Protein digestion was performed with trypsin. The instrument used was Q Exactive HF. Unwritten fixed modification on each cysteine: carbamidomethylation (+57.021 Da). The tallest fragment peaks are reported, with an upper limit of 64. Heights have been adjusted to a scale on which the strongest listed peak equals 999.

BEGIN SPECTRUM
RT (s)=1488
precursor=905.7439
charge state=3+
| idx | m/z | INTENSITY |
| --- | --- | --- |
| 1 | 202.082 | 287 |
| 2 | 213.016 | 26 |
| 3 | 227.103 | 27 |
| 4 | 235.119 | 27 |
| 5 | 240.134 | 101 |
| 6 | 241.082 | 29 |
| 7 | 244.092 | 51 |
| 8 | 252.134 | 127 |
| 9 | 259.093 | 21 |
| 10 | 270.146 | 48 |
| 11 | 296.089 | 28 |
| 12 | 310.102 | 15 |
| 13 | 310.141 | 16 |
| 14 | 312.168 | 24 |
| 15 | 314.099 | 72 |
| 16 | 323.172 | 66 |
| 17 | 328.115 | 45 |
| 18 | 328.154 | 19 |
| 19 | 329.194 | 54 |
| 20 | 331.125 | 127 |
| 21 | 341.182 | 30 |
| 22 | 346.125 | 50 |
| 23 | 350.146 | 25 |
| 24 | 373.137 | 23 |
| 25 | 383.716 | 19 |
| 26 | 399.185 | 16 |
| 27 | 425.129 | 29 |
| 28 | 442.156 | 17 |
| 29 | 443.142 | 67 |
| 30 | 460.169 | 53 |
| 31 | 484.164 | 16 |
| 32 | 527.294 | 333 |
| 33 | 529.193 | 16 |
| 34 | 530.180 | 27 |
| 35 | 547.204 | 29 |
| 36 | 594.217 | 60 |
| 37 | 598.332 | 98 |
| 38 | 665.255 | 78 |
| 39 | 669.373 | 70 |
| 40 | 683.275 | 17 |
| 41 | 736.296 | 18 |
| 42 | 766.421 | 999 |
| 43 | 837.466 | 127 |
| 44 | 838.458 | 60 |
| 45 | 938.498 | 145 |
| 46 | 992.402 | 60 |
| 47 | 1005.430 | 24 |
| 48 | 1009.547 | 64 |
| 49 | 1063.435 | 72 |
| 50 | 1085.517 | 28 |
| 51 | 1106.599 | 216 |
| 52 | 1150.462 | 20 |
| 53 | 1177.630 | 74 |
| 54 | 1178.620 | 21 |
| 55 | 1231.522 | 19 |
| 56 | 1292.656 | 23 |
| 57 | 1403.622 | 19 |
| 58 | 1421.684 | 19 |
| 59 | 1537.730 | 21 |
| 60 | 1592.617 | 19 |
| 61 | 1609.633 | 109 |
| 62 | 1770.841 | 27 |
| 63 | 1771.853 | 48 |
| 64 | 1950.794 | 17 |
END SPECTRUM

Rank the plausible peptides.
1) SNEESPETAPHDEDAPATAPAAPTPGR (very strong, 99%)

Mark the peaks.
202.082 → b2+
227.103 → int(PE)
235.119 → int(PH)
240.134 → int(APA)
241.082 → int(EE-H2O)
244.092 → int(NE)
252.134 → int(TAP-H2O)
259.093 → int(EE)
270.146 → int(TAP)
310.141 → int(PET-H2O)
312.168 → y3-NH3+
314.099 → b3-NH3+
328.115 → int(EES-H2O)
328.154 → int(PET)
329.194 → y3+
331.125 → b3+
341.182 → int(APAT)
346.125 → int(EES)
350.146 → int(PHD)
373.137 → int(NEE)
383.716 → y8++
399.185 → int(PETA)
442.156 → b4-H2O+
443.142 → b4-NH3+
460.169 → b4+
527.294 → y5+
529.193 → b5-H2O+
530.180 → b5-NH3+
547.204 → b5+
594.217 → int(PHDED)
598.332 → y6+
665.255 → int(PHDEDA)
669.373 → y7+
766.421 → y8+
837.466 → y9+
938.498 → y10+
1009.547 → y11+
1106.599 → y12+
1177.630 → y13+
1292.656 → y14+
1421.684 → y15+
1592.617 → b15-NH3+
1609.633 → b15+
1770.841 → y18+
1771.853 → y18+ isotope

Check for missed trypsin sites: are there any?
It has none.

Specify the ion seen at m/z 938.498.
m/z: 938.498 | Ion: y10+ | Description: the last 10 residues (TAPAAPTPGR), charge 1+

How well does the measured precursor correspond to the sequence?
Computed m/z 905.7425, giving +1.6 ppm error.

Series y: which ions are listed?
y3, y5, y6, y7, y8, y9, y10, y11, y12, y13, y14, y15 and y18.